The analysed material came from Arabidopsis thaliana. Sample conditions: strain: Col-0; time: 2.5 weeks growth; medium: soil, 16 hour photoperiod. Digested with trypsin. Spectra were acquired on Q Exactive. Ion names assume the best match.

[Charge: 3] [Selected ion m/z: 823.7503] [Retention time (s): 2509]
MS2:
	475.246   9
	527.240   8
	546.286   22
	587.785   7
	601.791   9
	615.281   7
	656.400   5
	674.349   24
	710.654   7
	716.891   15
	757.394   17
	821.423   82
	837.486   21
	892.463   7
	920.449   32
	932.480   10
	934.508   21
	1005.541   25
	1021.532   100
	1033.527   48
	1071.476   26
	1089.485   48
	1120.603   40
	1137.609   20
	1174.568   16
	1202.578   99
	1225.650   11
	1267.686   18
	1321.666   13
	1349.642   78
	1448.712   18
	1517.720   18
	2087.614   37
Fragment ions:
* 475.246 = y4
* 546.286 = y5
* 601.791 = b11++
* 674.349 = y6
* 821.423 = y7
* 934.508 = y8
* 1021.532 = y9
* 1071.476 = b10-H2O
* 1089.485 = b10
* 1120.603 = y10
* 1202.578 = b11
* 1267.686 = y11
* 1349.642 = b12
* 1448.712 = b13
* 1517.720 = b14-H2O
Proposed peptides:
  SADEIQRDSSLFVSIFQAQAEK [90%]
Modified residues: none
Chemical formula: C107H169N29O38
Mass error: +4.3 ppm
Explained intensity: 67%
Neutral mass: 2468.229 Da
Stretches of unproven order: S1-S10, Q19-K22